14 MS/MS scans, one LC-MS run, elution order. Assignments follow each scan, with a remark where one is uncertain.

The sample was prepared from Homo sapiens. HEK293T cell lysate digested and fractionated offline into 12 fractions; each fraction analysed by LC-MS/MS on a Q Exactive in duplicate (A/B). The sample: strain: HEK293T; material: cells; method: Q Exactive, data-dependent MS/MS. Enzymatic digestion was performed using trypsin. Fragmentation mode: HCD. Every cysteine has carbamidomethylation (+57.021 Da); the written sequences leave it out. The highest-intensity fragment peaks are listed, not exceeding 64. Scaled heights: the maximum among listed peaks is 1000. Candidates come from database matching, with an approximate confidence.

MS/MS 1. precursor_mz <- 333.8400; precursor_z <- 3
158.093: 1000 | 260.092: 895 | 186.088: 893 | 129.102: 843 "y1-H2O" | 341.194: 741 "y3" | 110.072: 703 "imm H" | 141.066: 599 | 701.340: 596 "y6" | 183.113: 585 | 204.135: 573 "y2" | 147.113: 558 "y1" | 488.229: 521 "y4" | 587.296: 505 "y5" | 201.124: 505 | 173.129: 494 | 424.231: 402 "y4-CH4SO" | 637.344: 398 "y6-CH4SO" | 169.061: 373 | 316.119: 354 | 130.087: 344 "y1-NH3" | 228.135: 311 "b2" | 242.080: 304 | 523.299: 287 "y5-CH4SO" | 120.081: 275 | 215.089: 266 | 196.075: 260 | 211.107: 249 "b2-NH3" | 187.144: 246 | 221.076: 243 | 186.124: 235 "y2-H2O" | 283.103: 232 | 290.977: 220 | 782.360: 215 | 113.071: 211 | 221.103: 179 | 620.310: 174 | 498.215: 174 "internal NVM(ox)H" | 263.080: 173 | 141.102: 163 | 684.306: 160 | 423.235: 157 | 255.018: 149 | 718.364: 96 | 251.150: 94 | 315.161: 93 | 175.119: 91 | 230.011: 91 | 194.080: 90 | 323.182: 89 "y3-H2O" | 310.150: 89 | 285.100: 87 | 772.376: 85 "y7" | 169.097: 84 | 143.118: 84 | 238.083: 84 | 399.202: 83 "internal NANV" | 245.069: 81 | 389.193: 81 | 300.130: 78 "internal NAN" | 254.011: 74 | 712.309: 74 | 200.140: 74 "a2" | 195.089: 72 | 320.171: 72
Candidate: LNANVM(ox)HGK [almost certain]

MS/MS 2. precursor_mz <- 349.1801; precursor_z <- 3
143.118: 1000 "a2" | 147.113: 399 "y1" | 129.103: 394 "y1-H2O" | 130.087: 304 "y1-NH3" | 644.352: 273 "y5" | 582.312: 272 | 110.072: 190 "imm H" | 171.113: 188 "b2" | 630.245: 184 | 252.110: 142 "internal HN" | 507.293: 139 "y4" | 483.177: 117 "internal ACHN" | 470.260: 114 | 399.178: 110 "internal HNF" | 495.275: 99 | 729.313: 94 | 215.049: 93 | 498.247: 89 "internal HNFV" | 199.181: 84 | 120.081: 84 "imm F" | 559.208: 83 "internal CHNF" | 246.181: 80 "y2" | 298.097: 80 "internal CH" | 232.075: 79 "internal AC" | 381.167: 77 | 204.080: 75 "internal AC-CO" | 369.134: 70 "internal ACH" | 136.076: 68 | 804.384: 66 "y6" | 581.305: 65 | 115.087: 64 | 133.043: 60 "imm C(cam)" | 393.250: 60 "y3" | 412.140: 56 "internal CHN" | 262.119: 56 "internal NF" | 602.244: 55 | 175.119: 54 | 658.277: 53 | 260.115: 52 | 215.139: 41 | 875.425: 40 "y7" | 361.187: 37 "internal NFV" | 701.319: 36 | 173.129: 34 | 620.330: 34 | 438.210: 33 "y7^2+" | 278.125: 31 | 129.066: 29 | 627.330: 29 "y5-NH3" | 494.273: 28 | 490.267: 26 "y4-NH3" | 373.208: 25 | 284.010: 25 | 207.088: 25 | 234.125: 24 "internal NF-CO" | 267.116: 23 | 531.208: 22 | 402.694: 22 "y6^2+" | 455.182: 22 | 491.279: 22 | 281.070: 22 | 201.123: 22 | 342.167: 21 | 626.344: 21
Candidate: AVACHNFVK [almost certain]

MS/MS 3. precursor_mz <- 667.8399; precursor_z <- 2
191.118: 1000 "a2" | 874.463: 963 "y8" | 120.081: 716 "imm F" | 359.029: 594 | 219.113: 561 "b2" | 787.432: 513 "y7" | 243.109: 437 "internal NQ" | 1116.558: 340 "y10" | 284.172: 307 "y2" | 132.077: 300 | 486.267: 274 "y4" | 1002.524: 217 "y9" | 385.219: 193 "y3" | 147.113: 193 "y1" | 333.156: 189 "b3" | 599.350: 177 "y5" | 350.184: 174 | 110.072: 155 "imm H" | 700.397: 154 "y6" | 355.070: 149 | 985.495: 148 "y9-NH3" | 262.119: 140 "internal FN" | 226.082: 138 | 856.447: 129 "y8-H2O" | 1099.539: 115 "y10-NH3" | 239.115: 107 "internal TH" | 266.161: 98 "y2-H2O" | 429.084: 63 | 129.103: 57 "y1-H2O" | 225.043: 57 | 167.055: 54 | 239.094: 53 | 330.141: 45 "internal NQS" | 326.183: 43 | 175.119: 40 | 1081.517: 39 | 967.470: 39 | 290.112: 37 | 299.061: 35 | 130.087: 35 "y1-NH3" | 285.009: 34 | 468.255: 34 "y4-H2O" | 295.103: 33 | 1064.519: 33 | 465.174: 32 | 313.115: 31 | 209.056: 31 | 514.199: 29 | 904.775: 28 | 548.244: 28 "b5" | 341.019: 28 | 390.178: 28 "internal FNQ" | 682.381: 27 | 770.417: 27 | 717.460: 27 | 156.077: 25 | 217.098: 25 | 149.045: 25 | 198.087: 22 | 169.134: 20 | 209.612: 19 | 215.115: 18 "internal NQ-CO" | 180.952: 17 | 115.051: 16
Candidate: AFNQSSTLTTHK [almost certain]

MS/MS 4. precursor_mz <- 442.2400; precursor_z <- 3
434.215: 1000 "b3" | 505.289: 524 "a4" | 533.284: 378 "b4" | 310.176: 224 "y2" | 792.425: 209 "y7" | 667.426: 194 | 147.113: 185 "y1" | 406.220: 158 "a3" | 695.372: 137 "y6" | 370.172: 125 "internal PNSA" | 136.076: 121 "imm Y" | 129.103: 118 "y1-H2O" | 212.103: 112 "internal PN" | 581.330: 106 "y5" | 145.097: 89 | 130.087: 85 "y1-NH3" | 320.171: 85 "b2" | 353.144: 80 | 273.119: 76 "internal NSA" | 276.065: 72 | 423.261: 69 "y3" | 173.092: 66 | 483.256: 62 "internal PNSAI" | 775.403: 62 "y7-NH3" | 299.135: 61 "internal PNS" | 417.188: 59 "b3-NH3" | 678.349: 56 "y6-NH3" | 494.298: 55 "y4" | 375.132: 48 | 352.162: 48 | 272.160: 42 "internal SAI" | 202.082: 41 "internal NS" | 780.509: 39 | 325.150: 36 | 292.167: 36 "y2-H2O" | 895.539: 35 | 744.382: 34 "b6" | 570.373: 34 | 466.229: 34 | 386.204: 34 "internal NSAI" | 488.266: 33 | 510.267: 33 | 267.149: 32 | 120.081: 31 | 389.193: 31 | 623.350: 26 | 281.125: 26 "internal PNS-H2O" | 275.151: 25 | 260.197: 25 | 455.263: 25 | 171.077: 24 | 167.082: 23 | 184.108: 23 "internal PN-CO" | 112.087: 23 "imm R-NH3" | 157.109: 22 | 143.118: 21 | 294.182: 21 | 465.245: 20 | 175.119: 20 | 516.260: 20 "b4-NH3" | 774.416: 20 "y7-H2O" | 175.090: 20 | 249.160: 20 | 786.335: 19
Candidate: RYNVPNSAIYK [almost certain]

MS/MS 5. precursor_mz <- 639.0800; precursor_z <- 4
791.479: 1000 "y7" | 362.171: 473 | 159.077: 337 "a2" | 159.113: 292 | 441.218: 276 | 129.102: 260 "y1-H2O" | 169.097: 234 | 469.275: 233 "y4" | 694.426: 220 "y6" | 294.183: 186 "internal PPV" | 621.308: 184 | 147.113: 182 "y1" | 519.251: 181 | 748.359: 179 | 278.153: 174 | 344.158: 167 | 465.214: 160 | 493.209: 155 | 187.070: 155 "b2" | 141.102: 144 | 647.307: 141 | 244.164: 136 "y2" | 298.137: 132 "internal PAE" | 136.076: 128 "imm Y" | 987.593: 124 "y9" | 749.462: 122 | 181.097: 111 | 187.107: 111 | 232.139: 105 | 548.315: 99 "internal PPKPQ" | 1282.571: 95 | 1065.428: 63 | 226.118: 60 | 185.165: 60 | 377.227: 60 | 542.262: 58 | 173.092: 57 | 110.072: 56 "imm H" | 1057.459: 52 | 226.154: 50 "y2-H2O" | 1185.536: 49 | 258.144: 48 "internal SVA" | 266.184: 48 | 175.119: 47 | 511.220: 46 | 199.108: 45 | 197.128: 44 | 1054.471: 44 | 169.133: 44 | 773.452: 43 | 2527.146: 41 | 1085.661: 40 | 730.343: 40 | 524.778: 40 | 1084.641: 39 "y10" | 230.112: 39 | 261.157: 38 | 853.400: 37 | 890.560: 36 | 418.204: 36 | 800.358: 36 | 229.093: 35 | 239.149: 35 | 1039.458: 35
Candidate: DAPAESVAYHAQNNPPVPPKPQPK picked at isotope +1 [highly likely]

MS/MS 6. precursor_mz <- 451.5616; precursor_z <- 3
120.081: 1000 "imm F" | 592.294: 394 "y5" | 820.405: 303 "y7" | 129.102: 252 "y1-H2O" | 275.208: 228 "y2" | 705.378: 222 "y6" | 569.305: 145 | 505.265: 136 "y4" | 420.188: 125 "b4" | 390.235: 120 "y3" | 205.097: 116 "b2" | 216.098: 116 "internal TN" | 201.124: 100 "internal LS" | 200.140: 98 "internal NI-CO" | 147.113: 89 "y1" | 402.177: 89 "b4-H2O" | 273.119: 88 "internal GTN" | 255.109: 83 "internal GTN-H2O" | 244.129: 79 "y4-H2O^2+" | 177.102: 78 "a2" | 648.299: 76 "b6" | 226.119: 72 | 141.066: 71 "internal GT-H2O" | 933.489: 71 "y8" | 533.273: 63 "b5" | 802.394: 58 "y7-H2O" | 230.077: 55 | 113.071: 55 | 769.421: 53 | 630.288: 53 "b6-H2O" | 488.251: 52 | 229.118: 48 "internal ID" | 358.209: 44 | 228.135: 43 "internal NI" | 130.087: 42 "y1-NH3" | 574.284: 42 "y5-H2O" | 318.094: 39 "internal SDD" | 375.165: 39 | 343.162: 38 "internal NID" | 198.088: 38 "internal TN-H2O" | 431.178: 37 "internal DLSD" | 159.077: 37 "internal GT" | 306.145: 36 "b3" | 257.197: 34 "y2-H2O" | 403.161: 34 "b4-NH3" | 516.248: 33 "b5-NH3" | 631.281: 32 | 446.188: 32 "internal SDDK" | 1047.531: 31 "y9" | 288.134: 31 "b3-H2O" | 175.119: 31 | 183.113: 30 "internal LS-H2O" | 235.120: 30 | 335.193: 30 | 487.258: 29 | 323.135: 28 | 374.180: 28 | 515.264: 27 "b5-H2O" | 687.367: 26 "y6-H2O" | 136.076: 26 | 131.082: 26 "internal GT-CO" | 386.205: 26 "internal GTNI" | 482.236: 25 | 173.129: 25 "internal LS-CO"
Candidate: FGTNIDLSDDKK [more likely than not] or FGTNIDLSDN(deam)KK [less likely]

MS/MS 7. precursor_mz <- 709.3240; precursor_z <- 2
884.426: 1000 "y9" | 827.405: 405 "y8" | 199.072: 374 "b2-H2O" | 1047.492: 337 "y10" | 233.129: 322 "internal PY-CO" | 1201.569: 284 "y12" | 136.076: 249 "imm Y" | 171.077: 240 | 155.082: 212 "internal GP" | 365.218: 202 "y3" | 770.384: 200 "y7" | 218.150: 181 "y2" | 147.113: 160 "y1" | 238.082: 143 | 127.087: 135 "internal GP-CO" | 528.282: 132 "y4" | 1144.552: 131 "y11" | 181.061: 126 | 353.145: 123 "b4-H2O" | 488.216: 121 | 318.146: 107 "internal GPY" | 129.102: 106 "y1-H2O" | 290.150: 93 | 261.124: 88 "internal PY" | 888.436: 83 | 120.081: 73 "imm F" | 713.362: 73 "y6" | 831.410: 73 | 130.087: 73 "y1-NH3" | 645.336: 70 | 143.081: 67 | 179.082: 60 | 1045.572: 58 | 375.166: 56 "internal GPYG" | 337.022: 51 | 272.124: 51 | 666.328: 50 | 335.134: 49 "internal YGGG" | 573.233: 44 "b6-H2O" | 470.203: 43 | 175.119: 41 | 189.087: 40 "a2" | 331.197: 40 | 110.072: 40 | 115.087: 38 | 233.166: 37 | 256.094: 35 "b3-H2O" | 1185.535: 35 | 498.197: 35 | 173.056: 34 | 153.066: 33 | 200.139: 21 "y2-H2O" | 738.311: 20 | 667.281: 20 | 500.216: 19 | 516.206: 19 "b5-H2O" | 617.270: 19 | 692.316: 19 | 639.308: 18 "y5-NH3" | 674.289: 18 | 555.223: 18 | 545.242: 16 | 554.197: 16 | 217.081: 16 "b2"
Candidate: (ac)-SSGPYGGGGQYFAK [almost certain]

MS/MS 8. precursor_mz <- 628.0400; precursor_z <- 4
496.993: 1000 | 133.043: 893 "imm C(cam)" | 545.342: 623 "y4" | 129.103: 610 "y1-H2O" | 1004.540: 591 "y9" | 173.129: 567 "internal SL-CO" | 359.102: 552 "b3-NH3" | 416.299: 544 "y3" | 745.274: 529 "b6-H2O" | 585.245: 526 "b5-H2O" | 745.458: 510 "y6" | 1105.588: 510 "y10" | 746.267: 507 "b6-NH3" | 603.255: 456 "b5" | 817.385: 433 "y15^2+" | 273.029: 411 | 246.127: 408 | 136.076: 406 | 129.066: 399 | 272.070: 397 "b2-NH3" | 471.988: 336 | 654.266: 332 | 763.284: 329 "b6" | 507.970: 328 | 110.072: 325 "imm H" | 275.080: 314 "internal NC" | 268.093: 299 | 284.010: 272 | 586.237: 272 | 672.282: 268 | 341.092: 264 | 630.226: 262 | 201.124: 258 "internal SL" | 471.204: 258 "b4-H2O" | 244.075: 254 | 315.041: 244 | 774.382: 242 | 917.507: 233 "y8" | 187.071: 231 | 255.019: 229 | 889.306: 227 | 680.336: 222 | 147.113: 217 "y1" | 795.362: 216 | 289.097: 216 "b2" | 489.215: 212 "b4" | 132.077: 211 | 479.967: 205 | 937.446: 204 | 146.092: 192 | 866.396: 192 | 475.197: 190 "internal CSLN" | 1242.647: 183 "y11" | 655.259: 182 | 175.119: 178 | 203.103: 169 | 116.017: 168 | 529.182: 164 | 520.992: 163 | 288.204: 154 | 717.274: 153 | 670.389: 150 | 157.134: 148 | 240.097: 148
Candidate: QCSLNCISSGCHTSGDSLELRK [almost certain]

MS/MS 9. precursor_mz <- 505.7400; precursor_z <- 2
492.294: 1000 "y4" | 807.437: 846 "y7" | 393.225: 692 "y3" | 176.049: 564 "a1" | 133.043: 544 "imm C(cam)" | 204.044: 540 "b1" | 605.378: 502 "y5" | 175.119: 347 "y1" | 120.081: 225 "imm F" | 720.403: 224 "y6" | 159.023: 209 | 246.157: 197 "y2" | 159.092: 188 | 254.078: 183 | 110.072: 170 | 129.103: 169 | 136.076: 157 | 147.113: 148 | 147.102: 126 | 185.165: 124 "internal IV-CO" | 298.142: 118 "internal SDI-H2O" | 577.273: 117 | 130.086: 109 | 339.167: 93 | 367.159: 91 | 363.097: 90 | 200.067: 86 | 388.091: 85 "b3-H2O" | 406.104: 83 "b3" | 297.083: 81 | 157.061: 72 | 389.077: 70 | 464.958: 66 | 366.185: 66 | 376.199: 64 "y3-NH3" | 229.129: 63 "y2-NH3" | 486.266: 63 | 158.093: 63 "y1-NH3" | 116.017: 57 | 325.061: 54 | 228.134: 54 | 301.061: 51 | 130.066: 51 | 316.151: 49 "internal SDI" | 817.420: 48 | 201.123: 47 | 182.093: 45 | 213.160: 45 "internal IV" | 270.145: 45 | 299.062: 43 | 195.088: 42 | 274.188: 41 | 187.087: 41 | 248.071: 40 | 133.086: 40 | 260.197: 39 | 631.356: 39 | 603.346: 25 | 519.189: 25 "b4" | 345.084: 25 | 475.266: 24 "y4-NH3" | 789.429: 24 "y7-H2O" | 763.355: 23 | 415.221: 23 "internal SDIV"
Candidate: (carb)-CSDIVFAR [almost certain]

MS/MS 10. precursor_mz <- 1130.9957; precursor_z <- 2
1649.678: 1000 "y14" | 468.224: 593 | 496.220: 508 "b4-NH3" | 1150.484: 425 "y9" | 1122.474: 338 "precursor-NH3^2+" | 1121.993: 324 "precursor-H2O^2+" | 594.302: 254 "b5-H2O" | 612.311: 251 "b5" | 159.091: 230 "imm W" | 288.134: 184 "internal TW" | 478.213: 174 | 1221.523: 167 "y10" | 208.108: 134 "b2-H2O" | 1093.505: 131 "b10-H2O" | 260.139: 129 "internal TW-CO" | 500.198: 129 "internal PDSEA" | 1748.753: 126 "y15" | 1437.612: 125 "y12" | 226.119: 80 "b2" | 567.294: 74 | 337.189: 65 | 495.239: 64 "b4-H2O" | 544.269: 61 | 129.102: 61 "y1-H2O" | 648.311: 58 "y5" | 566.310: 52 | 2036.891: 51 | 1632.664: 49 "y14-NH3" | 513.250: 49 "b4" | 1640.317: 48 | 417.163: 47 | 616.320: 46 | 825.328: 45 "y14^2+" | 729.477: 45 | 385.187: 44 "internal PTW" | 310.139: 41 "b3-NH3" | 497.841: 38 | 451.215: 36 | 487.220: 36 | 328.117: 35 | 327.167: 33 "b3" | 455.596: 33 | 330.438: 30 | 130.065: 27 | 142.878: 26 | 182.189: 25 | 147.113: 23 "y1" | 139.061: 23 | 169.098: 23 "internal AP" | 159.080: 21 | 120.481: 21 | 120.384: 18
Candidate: QPTWVPDSEAPNCMNCQVK [almost certain]

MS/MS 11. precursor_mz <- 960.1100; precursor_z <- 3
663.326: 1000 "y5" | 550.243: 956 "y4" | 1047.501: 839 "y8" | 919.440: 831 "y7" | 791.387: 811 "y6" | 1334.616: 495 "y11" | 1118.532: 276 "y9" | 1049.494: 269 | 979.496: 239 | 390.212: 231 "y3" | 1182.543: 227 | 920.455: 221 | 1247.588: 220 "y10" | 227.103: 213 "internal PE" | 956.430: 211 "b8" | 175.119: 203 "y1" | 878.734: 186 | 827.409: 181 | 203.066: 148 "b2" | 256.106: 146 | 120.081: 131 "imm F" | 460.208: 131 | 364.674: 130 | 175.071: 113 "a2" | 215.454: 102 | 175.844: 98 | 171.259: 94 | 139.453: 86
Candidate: SDPEELREPQQSFSEAQQQLCNTR picked at isotope +1 [highly likely]

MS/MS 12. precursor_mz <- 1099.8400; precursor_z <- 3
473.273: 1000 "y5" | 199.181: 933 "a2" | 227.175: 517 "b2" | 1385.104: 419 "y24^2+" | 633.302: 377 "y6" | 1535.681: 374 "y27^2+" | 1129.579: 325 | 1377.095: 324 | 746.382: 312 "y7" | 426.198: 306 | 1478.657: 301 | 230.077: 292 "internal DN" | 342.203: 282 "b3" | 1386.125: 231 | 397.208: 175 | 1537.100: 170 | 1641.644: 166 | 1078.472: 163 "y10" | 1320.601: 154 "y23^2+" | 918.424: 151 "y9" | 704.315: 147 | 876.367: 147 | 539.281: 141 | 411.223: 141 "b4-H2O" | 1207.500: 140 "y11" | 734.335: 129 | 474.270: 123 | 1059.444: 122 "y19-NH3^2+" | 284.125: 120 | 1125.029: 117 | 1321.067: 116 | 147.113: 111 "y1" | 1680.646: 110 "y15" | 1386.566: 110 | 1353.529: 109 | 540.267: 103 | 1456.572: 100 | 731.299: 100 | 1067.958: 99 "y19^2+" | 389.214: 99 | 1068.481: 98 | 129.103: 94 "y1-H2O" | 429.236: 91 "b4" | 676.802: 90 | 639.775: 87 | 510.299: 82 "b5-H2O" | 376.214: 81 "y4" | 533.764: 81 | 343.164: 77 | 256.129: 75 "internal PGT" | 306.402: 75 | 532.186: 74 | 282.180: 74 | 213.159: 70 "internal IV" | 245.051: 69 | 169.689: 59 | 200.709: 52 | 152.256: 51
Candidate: ILDSVEDNYIVLNKDDNEECGDICPGTAK picked at isotope +1 [highly likely]

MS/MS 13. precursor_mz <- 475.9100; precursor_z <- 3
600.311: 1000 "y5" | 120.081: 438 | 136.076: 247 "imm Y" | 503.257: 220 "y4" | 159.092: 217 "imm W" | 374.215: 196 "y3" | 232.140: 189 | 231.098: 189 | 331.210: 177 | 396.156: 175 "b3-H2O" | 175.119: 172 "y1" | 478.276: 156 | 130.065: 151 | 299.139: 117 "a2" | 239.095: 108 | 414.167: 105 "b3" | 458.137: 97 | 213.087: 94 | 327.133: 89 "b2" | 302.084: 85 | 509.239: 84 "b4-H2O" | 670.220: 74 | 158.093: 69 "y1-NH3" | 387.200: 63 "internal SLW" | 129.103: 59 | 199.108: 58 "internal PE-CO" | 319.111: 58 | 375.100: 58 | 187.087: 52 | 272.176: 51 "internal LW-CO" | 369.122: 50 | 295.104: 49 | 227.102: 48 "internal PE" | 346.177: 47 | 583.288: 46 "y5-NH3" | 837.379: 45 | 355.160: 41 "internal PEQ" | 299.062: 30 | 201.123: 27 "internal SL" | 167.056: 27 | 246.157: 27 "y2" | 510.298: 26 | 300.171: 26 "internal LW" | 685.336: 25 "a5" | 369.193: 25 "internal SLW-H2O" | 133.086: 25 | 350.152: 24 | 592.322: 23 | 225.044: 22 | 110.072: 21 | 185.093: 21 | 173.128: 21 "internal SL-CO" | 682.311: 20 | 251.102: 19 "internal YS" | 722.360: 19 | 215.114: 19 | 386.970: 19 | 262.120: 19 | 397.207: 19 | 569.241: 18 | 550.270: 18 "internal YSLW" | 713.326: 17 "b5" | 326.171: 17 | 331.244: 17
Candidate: YYSLWIPEQAR [almost certain]

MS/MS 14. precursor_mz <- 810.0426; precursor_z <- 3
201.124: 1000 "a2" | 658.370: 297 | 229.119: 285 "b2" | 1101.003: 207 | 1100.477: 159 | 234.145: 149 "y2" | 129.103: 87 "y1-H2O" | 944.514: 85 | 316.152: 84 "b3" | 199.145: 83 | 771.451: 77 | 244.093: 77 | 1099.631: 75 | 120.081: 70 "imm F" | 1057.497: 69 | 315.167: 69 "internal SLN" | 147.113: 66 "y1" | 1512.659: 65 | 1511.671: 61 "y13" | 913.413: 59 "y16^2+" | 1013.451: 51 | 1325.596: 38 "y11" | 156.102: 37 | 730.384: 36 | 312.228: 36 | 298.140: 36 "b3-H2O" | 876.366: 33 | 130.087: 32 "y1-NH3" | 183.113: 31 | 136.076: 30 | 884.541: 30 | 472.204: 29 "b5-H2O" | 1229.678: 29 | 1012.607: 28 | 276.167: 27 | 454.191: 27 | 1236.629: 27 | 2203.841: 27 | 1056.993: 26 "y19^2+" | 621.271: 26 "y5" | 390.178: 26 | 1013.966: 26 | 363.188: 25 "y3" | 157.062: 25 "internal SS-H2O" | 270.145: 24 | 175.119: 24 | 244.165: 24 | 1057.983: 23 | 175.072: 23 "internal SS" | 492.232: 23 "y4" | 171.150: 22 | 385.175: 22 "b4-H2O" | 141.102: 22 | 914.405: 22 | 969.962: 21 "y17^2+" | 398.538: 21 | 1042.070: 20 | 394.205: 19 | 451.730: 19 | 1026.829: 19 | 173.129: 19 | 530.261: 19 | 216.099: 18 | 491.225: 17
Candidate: DISSSLNSLADSNAREFEEESK [almost certain]
Probable co-eluting peptide: FNQESGALIPLCLR [z=2] - 175.119: y1; 390.178: b3; 658.370: y5; 771.451: y6; 884.541: y7; 1099.631: y10